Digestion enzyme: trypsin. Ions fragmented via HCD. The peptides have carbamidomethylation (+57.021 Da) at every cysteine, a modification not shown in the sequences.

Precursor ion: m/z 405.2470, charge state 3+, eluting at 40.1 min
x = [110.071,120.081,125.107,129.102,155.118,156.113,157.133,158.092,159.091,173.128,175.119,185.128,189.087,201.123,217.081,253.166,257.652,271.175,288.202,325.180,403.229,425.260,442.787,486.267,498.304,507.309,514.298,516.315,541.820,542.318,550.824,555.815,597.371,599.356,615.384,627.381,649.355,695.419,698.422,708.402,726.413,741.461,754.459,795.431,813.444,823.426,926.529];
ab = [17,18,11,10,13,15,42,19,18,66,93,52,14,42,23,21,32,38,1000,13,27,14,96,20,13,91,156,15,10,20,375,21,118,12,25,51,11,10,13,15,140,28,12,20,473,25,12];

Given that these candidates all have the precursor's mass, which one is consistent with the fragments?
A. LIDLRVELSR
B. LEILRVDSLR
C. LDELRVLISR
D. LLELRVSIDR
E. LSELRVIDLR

Best fit: E

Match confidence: secure, 99%
Assignments: 158.09: y(1)-NH3+ | 173.13: a(2)+ | 175.12: y(1)+ | 189.09: internal-SE-CO | 201.12: b(2)+ | 217.08: internal-SE | 271.18: y(2)-NH3+ | 288.20: y(2)+ | 403.23: y(3)+ | 442.79: y(7)++ | 486.27: internal-SELR | 498.30: y(4)-H2O+ | 507.31: y(8)++ | 516.32: y(4)+ | 541.82: y(9)-H2O++ | 550.82: y(9)++ | 597.37: y(5)-H2O+ | 599.36: b(5)+ | 615.38: y(5)+ | 698.42: b(6)+ | 754.46: y(6)-NH3+ | 926.53: b(8)+